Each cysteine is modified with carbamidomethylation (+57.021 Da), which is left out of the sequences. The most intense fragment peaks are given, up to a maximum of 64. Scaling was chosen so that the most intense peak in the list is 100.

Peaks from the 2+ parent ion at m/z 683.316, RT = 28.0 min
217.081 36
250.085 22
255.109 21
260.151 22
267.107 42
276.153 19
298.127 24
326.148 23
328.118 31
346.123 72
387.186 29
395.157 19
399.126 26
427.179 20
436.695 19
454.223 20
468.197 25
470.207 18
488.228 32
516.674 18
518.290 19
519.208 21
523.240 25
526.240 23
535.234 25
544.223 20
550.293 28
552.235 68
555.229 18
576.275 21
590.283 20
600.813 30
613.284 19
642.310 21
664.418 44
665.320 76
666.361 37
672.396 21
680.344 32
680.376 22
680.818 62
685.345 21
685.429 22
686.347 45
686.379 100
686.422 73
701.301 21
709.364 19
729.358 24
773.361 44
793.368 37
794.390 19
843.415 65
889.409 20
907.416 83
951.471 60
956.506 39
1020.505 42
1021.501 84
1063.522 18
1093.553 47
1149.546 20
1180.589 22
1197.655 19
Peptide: SEELNQLM(ox)EEK (confident, 99%)
Modified residues: oxidation on M8
Chemical formula: C55H92N14O24S
Matched intensity: 32%
Bonds covered: 7 of 10
Neutral mass: 1364.617 Da
Residues whose order the peaks leave open: S1-E2, M8-E9, E10-K11
Peak labels:
217.081 36 b2
250.085 22 ?
255.109 21 ?
260.151 22 ?
267.107 42 ?
276.153 19 y2
298.127 24 ?
326.148 23 ?
328.118 31 b3-H2O
346.123 72 b3
387.186 29 y3-H2O
395.157 19 ?
399.126 26 ?
427.179 20 ?
436.695 19 ?
454.223 20 ?
468.197 25 ?
470.207 18 ?
488.228 32 ?
516.674 18 ?
518.290 19 ?
519.208 21 internal LM(ox)EE
523.240 25 ?
526.240 23 ?
535.234 25 ?
544.223 20 ?
550.293 28 ?
552.235 68 y4
555.229 18 ?
576.275 21 ?
590.283 20 ?
600.813 30 ?
613.284 19 ?
642.310 21 ?
664.418 44 ?
665.320 76 y5
666.361 37 ?
672.396 21 ?
680.344 32 ?
680.376 22 ?
680.818 62 ?
685.345 21 ?
685.429 22 ?
686.347 45 ?
686.379 100 ?
686.422 73 ?
701.301 21 b6
709.364 19 ?
729.358 24 ?
773.361 44 ?
793.368 37 y6
794.390 19 ?
843.415 65 y7-CH4SO
889.409 20 y7-H2O
907.416 83 y7
951.471 60 ?
956.506 39 y8-CH4SO
1020.505 42 y8
1021.501 84 ?
1063.522 18 ?
1093.553 47 ?
1149.546 20 y9
1180.589 22 ?
1197.655 19 ?

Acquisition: The sample is from Arabidopsis thaliana. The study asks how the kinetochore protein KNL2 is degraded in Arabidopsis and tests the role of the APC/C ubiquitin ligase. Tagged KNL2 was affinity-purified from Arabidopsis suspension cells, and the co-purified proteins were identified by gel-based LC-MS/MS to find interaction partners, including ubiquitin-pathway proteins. Sample conditions: extract: IgG bead affinity purification, in-gel tryptic digest. Digestion was done with trypsin. Tandem mass spectra were obtained on maXis.